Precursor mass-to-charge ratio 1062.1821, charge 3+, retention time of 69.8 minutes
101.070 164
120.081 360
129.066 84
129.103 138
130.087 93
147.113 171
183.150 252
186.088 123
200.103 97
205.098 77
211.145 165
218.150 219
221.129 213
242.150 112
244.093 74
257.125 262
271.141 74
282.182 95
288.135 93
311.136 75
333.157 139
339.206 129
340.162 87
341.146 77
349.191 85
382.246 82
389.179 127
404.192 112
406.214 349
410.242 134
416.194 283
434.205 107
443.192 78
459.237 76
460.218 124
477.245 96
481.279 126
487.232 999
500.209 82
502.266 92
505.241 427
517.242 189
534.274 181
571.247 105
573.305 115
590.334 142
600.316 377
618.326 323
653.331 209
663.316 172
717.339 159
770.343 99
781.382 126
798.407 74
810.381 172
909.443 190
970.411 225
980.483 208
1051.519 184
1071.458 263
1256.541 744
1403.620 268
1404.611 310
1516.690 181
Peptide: TFGGAAIPIAGAAGDQQAALFGQTC(cam)FEQGMAK
Estimated confidence: strong, 90%
Modified residues: carbamidomethylation on C25
Calculated mass: 3183.5118 Da
Mass error: +4.0 ppm
Share of listed intensity explained: 80%
Backbone bonds with an ion: 15 of 31
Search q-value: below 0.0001
Protein match: Glycerol kinase (glpK, A0A0B7GW15)
Neutral mass: 3183.524 Da
Identified fragments: 147.11 y1; 218.15 y2; 349.19 y3; 406.21 y4; 534.27 y5; 663.32 y6; 810.38 y7; 970.41 y8; 1071.46 y9; 1256.54 y11; 1403.62 y12; 1516.69 y13; 434.21 b5; 505.24 b6; 618.33 b7; 129.10 y1-18; 130.09 y1-17; 517.24 y5-17; 288.14 b3-18; 416.19 b5-18; 487.23 b6-18; 600.32 b7-18; 221.13 a2; 477.25 a6; 590.33 a7; 129.07 int(GA); 183.15 int(IP-28); 186.09 int(GQ); 200.10 int(QA); 205.10 int(FG); 211.15 int(IP); 242.15 int(IAG); 244.09 int(DQ); 257.13 int(QQ); 271.14 int(QAA); 282.18 int(AIP); 333.16 int(FGQ); 339.21 int(PIAG); 410.24 int(PIAGA); 443.19 int(DQQA); 481.28 int(PIAGAA); 101.07 immonium Q; 120.08 immonium F; 1404.61 y12+i

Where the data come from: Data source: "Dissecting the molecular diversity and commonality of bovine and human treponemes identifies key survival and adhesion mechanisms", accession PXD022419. Sample conditions: material: cell pellet. The enzyme used for digestion was trypsin. Mass spectrometer: Q Exactive.